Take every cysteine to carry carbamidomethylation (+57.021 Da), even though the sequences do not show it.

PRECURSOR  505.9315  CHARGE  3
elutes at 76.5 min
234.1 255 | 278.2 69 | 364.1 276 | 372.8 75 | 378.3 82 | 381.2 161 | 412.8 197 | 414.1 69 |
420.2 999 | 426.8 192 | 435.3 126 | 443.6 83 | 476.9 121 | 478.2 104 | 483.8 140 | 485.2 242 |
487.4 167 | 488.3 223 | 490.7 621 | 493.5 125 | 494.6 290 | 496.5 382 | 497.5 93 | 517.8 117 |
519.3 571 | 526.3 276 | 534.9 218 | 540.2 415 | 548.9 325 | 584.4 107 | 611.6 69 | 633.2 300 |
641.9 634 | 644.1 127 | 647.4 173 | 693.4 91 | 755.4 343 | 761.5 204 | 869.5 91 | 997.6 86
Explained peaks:
y2	234.1
y4	420.2
y5	519.3
y6	647.4
y7	761.5
y7 2+	381.2
y9 2+	494.6
b3	414.1
b6	755.4
b6 2+	378.3
b7	869.5
b7 2+	435.3
b8	997.6
b9 2+	548.9
b10 2+	584.4
b11 2+	641.9
y11-H2O 2+	611.6
Sequence: LYHDLLNQVADSK (high, 99%)
Modified residues: none
Molecular formula: C67H106N18O22
Monoisotopic mass: 1514.7729 Da
Cleavages seen: 8 of 12
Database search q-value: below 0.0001
From protein: Uncharacterized protein (NWMN_2434, A0A0H3KAH3)
Species: Staphylococcus aureus
Measured neutral mass: 1514.773 Da

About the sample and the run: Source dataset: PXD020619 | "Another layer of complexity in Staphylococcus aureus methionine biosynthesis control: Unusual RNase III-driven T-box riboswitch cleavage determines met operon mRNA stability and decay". Organism(s): Staphylococcus aureus subsp. aureus str. Newman. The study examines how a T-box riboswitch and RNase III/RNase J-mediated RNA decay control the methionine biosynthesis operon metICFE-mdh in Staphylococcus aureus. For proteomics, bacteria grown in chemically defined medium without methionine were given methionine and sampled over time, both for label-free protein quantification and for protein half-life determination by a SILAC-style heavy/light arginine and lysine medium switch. Proteolysis was carried out with trypsin. How were the ions fragmented? By CID. Expect fragment mass errors of up to 0.5 m/z.